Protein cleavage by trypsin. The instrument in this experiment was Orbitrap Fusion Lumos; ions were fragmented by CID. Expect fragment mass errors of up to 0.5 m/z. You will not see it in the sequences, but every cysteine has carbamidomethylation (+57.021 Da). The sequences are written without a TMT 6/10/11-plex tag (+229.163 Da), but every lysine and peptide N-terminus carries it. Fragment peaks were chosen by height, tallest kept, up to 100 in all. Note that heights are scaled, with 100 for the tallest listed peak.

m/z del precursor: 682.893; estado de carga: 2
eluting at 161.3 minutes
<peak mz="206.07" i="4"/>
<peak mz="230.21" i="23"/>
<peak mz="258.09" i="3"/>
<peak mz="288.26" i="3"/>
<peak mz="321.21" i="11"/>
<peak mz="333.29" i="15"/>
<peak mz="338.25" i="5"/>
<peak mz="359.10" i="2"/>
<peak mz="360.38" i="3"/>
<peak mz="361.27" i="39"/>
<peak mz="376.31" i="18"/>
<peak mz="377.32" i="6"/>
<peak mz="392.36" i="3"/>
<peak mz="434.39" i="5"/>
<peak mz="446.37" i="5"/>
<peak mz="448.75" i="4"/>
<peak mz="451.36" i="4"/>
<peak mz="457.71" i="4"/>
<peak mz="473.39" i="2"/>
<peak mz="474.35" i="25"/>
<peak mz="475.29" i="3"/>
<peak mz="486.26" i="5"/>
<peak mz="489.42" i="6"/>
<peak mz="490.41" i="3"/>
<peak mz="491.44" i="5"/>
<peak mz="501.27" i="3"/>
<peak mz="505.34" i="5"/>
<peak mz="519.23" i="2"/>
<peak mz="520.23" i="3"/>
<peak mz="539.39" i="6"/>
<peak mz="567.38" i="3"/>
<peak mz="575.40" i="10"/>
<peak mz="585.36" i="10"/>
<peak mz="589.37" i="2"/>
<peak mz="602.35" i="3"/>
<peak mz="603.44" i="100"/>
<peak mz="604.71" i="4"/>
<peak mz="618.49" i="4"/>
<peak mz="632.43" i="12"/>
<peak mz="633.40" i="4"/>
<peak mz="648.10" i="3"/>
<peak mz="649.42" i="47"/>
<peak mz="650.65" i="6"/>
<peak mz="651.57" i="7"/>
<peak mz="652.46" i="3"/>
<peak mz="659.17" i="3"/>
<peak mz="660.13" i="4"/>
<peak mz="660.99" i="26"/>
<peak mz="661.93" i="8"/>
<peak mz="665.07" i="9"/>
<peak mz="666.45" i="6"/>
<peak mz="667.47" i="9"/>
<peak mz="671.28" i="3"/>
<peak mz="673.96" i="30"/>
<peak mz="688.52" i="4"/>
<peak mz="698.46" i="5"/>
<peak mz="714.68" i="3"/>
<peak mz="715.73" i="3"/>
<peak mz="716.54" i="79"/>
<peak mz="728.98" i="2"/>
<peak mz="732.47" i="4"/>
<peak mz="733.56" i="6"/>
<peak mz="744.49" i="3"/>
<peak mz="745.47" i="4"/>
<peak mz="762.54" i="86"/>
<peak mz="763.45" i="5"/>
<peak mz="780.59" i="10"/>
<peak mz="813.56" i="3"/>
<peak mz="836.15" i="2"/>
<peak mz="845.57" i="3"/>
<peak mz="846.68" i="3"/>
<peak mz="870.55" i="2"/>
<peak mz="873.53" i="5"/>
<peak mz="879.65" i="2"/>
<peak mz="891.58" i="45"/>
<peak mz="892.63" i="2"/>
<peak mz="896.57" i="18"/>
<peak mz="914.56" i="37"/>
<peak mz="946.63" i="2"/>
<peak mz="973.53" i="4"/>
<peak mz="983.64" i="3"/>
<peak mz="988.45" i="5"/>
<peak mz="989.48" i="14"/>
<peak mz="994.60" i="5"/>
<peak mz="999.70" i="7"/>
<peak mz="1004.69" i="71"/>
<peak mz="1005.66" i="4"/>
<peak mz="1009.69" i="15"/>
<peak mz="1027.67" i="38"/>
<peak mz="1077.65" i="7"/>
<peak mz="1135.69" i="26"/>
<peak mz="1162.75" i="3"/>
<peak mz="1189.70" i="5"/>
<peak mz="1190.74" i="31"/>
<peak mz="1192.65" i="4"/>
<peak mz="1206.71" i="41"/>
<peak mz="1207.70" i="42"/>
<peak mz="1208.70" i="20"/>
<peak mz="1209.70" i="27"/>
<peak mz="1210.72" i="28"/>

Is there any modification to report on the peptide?
Modifications to report: none.

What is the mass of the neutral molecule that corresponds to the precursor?
Applying (m/z − 1.00728) × 2 yields 1363.771 Da.

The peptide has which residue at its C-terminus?
That is arginine (R).

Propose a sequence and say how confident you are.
{"MLELPTIYR": "firm"}

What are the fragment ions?
321.21 y(2)-NH3 | 333.29 a(1) | 338.25 y(2) | 361.27 b(1) | 434.39 y(3)-NH3 | 451.36 y(3) | 474.35 b(2) | 475.29 b(2) isotope | 575.40 a(3) | 585.36 b(3)-H2O | 603.44 b(3) | 632.43 y(5)-NH3 | 633.40 y(5)-NH3 isotope | 649.42 y(5) | 673.96 p-H2O(2+) | 688.52 a(4) | 698.46 b(4)-H2O | 716.54 b(4) | 744.49 y(6)-H2O | 745.47 y(6)-NH3 | 762.54 y(6) | 763.45 y(6) isotope | 813.56 b(5) | 873.53 y(7)-H2O | 891.58 y(7) | 892.63 y(7) isotope | 896.57 b(6)-H2O | 914.56 b(6) | 999.70 a(7) | 1004.69 y(8) | 1005.66 y(8) isotope | 1009.69 b(7)-H2O | 1027.67 b(7) | 1162.75 a(8) | 1190.74 b(8)